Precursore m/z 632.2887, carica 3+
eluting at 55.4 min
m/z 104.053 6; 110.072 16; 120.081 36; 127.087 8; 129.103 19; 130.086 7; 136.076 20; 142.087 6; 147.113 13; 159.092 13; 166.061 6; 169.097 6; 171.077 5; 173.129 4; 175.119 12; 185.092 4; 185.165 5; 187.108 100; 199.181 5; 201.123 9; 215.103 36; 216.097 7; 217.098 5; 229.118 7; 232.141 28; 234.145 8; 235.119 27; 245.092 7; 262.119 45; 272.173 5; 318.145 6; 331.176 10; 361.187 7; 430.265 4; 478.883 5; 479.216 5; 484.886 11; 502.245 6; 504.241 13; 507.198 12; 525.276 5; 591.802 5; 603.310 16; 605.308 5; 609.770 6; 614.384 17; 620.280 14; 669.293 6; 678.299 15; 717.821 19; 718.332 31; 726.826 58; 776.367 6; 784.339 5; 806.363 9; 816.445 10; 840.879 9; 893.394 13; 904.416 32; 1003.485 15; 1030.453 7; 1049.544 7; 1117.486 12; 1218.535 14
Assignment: N(deam)VLDPHTSHSWLC(cam)DGR
Assignment confidence: 99%
Other contenders: none in contention
PTMs: deamidation on N1 and carbamidomethylation on C13
Chemical formula: C80H119N25O27S
Monoisotopic mass: 1893.8428 Da
Precursor error: +0.8 ppm
Matched intensity: 50%
Bond coverage: 13 of 15
Residues the ladder does not order: N1-V2, C13-D14
Annotation:
110.072 H immonium
159.092 W immonium
175.119 y1
187.108 a2
201.123 LD-CO internal
215.103 b2
229.118 LD internal
232.141 y2
235.119 PH internal
507.198 y4
609.770 y10(2+)
620.280 y5
669.293 y11-H2O(2+)
678.299 y11(2+)
717.821 y12-H2O(2+)
726.826 y12(2+)
784.339 y13(2+)
806.363 y6
840.879 y14(2+)
893.394 y7
1030.453 y8
1117.486 y9
1218.535 y10

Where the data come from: Species sampled: Homo sapiens. Sample conditions: material: bladder tissue; method: LC-MS/MS, Q Exactive HF. Note that fragmentation was by HCD.